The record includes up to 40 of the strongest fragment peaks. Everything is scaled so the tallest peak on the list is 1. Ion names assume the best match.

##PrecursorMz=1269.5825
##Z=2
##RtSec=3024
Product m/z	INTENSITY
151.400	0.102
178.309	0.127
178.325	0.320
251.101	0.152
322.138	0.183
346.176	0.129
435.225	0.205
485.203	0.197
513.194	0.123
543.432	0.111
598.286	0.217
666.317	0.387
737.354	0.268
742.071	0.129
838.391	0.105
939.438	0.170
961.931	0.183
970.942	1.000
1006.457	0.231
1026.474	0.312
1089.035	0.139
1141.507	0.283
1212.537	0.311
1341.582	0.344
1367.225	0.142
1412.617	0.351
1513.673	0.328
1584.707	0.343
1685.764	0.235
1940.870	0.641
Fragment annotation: 970.942 [y20 2+]; 1940.870 [y20]; 666.317 [y6]; 1412.617 [y14]; 1341.582 [y13]; 1584.707 [y16]; 1513.673 [y15]; 1026.474 [y10]; 1212.537 [y12]; 1141.507 [y11]; 737.354 [y7]; 1685.764 [y17]; 1006.457 [y21 2+]; 598.286 [b5]; 485.203 [int YSYA]; 961.931 [y20-H2O 2+]; 322.138 [int SYA]; 939.438 [y9]; 251.101 [int YS]; 346.176 [b3-H2O]; 838.391 [y8]
Call: LYSYAPASTATAEADSTTAGPSSYR (confidence 99%)
Chemical formula: C109H164N28O42; Matched intensity: 82%; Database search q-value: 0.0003; From protein: Probable cytosolic iron-sulfur protein assembly protein 1 (FGENESH: predicted gene_3.421, A0A0K3C8P4); Neutral mass: 2537.150 Da

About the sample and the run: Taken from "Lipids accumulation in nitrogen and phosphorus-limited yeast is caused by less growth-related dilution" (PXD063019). The study's record names Yarrowia lipolytica and Rhodotorula toruloides. Protease: trypsin. The technique used to fragment the peptides was HCD.